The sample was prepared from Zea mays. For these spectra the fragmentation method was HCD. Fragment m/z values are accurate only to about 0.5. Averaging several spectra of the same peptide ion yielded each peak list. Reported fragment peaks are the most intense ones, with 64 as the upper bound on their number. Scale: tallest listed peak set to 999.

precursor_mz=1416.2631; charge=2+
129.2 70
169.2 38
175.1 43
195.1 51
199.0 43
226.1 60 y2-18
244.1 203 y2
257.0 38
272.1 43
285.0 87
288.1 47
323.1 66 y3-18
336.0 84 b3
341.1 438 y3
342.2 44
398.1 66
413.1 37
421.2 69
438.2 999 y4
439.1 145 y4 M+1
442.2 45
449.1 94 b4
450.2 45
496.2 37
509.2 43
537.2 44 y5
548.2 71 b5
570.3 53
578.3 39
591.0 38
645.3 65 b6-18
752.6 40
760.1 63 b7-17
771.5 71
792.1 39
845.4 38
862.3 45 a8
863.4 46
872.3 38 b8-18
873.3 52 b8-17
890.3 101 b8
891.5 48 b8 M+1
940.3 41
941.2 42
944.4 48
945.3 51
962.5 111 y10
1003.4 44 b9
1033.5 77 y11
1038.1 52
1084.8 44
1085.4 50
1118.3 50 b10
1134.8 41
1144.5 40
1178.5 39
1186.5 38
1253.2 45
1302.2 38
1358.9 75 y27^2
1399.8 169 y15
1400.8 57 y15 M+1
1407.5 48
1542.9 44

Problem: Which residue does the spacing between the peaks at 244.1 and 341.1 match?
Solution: The residue matching the gap of 97.0 is proline (P), residue mass 97.1.

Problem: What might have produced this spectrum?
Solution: DYGIVDNIIDEGKPGLVAPLAGSVPPPK (99%)

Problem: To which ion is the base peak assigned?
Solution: m/z 438.2 represents y4, namely the last 4 residues (PPPK), charge 1+.